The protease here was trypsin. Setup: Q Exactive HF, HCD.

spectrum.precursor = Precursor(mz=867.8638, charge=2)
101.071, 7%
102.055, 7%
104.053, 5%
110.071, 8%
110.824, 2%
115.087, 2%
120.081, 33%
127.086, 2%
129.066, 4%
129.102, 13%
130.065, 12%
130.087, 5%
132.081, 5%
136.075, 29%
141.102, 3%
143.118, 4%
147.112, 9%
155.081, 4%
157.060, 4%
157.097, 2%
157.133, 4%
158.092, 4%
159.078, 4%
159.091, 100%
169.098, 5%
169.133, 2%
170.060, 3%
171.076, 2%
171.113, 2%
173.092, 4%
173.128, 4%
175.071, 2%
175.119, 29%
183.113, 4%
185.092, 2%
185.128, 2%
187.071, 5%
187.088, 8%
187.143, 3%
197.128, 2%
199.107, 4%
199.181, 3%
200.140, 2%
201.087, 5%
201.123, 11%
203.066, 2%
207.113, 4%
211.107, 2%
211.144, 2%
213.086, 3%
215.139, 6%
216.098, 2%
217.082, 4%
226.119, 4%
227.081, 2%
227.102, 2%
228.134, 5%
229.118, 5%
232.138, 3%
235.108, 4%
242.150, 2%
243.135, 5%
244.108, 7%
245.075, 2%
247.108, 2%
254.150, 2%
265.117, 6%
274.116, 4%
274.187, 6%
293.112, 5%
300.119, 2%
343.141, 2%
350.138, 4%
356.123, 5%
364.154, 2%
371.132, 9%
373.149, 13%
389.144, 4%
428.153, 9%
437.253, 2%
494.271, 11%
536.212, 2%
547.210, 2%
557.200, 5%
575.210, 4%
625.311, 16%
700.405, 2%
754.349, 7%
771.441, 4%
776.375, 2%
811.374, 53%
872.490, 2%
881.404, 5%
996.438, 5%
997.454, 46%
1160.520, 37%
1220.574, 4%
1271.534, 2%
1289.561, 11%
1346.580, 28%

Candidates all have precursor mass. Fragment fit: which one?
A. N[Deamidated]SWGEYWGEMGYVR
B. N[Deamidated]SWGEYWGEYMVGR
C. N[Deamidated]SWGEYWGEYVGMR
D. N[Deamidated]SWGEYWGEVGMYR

Result: A, N[Deamidated]SWGEYWGEMGYVR. Matching the b and y ions to the spectrum gives 14 for A, 12 for B, 11 for C and 11 for D.

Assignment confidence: very strong
Annotated peaks: 102.055 [Imm-E], 104.053 [Imm-M], 136.075 [Imm-Y], 158.092 [y1-NH3], 159.078 [internal-GE-CO], 159.091 [Imm-W], 175.071 [a2], 175.119 [y1], 187.071 [internal-GE], 203.066 [b2], 244.108 [internal-WG], 265.117 [internal-EY-CO], 274.116 [internal-SW], 274.187 [y2], 293.112 [internal-EY], 371.132 [b3-H2O], 373.149 [internal-WGE], 389.144 [b3], 428.153 [b4-H2O], 437.253 [y3], 494.271 [y4], 536.212 [internal-WGEY], 547.210 [a5], 557.200 [b5-H2O], 575.210 [b5], 625.311 [y5], 754.349 [y6], 811.374 [y7], 997.454 [y8], 1160.520 [y9], 1289.561 [y10], 1346.580 [y11]